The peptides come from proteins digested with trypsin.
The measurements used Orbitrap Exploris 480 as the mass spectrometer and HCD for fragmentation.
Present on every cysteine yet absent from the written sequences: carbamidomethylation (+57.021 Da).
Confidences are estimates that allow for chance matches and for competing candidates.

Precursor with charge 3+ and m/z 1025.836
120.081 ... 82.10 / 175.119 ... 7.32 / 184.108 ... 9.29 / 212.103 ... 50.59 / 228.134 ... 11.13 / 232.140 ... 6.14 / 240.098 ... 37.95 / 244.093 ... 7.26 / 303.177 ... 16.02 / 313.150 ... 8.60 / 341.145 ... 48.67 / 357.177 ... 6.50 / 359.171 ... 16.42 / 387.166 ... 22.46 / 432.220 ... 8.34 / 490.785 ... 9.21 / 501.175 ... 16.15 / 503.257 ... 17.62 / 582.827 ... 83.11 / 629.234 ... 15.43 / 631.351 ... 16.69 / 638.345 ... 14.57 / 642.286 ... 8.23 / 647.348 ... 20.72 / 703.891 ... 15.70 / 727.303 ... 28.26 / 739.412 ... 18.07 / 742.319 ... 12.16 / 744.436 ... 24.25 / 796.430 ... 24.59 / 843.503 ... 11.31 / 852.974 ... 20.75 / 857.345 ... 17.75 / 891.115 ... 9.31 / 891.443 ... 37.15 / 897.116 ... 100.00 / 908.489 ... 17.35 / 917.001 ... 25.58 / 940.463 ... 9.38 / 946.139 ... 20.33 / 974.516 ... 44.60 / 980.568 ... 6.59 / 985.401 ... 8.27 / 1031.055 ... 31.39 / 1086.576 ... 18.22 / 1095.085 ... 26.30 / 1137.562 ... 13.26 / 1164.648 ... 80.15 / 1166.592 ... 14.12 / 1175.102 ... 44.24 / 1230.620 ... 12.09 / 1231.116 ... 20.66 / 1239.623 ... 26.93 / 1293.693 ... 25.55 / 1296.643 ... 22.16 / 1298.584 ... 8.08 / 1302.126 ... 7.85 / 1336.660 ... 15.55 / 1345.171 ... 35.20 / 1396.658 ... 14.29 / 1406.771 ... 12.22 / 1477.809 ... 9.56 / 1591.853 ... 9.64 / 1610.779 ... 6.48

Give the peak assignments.
  175.119 y1
  232.140 y2
  303.177 y3
  432.220 y4
  503.257 y5
  631.351 y6
  744.436 y7
  843.503 y8
  980.568 y9
  490.785 y9++
  1164.648 y11
  582.827 y11++
  1293.693 y12
  647.348 y12++
  1406.771 y13
  703.891 y13++
  1477.809 y14
  739.412 y14++
  1591.853 y15
  796.430 y15++
  852.974 y16++
  917.001 y17++
  974.516 y18++
  1031.055 y19++
  1095.085 y20++
  1175.102 y21++
  1239.623 y22++
  1296.643 y23++
  1345.171 y24++
  897.116 y24+++
  946.139 y25+++
  240.098 b2
  387.166 b3
  727.303 b6
  638.345 y12-H2O++
  908.489 y17-NH3++
  1086.576 y20-NH3++
  1166.592 y21-NH3++
  1230.620 y22-H2O++
  1231.116 y22-NH3++
  1336.660 y24-NH3++
  212.103 a2
  359.171 a3
  228.134 internal-LN
  244.093 internal-NE
  341.145 internal-PNE
  357.177 internal-QLD
  501.175 internal-PNEC
  629.234 internal-PNECQ
  742.319 internal-PNECQL
  120.081 imm F

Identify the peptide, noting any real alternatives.
(pyro)-QQFPNECQLDQLNALEPSHVLKAEAGR
Reliability: 99%
Close rivals: none found